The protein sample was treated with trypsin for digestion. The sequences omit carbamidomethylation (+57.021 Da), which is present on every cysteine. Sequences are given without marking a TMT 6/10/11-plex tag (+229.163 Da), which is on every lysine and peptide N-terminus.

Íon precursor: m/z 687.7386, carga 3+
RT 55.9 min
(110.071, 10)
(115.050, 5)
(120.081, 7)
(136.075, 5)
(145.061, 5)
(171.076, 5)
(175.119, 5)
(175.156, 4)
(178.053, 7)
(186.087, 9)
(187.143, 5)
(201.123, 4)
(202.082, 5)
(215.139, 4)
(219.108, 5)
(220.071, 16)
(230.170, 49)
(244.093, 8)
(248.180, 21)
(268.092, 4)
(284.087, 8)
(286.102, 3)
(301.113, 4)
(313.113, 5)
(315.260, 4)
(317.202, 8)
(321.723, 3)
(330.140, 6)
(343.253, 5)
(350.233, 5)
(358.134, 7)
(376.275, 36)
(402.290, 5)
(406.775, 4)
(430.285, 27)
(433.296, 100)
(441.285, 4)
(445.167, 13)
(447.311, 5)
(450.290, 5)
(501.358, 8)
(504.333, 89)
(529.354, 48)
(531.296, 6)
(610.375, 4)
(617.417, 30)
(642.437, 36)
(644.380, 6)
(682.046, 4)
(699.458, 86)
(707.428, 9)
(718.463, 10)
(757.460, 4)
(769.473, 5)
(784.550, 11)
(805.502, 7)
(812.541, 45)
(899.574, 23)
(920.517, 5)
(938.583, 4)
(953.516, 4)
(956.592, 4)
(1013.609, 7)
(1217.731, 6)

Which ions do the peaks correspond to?
376.28 → y1+ +K
433.30 → y2+ +G
504.33 → y3+ +A
617.42 → y4+ +L
718.46 → y5+ +T
805.50 → y6+ +S
920.52 → y7+ +D
317.20 → b1+ +S
430.29 → b2+ +L
529.35 → b3+ +V
642.44 → b4+ +L
699.46 → b5+ +G
812.54 → b6+ +I
899.57 → b7+ +S
956.59 → b8+ +G
1013.61 → b9+ +G
938.58 → b8-H2O+
402.29 → a2+
501.36 → a3+
784.55 → a6+
115.05 → int GG
145.06 → int SG
186.09 → int GQ
187.14 → int TL-CO
201.12 → int IS
202.08 → int SGG
215.14 → int TL
244.09 → int QD
301.11 → int GQD
330.14 → int SGGQ
358.13 → int GGQD
230.17 → whole tag

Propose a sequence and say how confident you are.
SLVLGISGGQDSTLAGK (prob. 99%)

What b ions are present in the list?
b1, b2, b3, b4, b5, b6, b7, b8 and b9.

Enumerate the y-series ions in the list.
y1, y2, y3, y4, y5, y6 and y7.

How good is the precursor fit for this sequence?
The m/z calculates to 687.7367, so the error is +2.7 ppm.

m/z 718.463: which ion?
m/z 718.463: y5+, the last 5 residues (TLAGK), charge 1+.